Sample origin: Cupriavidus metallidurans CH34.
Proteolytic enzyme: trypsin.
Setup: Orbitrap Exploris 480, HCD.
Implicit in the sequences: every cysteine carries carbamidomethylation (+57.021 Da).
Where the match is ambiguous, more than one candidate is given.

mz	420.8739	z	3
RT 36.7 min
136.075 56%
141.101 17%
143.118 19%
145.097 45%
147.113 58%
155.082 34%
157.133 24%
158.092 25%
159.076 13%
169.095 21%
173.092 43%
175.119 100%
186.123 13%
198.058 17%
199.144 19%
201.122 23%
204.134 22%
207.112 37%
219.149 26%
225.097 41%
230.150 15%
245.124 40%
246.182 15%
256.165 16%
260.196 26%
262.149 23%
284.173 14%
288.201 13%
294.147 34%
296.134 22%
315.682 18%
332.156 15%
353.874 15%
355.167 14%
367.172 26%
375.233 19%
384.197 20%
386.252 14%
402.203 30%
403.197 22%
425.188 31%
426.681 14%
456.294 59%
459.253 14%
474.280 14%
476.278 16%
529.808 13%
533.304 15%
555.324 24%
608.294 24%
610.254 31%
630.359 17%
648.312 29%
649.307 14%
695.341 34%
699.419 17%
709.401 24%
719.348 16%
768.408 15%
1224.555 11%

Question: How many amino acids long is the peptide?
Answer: 11 residues in total.

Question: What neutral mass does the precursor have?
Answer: It comes to 1259.600 Da, via (m/z − 1.00728) × 3.

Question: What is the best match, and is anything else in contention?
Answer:
1. SHAAQDLIMM(+15.99)K [0.90]
2. SHAAQDLIM(+15.99)MK [0.05]

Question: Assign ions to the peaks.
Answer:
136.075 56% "none"
141.101 17% "none"
143.118 19% "none"
145.097 45% "none"
147.113 58% "y1+"
155.082 34% "none"
157.133 24% "none"
158.092 25% "none"
159.076 13% "none"
169.095 21% "none"
173.092 43% "none"
175.119 100% "none"
186.123 13% "none"
198.058 17% "none"
199.144 19% "none"
201.122 23% "none"
204.134 22% "none"
207.112 37% "none"
219.149 26% "none"
225.097 41% "b2+"
230.150 15% "y2-CH4SO+"
245.124 40% "none"
246.182 15% "none"
256.165 16% "none"
260.196 26% "none"
262.149 23% "none"
284.173 14% "none"
288.201 13% "none"
294.147 34% "y2+"
296.134 22% "b3+"
315.682 18% "none"
332.156 15% "none"
353.874 15% "none"
355.167 14% "none"
367.172 26% "b4+"
375.233 19% "none"
384.197 20% "none"
386.252 14% "none"
402.203 30% "none"
403.197 22% "none"
425.188 31% "y3+"
426.681 14% "none"
456.294 59% "none"
459.253 14% "none"
474.280 14% "none"
476.278 16% "none"
529.808 13% "none"
533.304 15% "none"
555.324 24% "none"
608.294 24% "none"
610.254 31% "b6+"
630.359 17% "none"
648.312 29% "none"
649.307 14% "none"
695.341 34% "none"
699.419 17% "none"
709.401 24% "none"
719.348 16% "none"
768.408 15% "none"
1224.555 11% "none"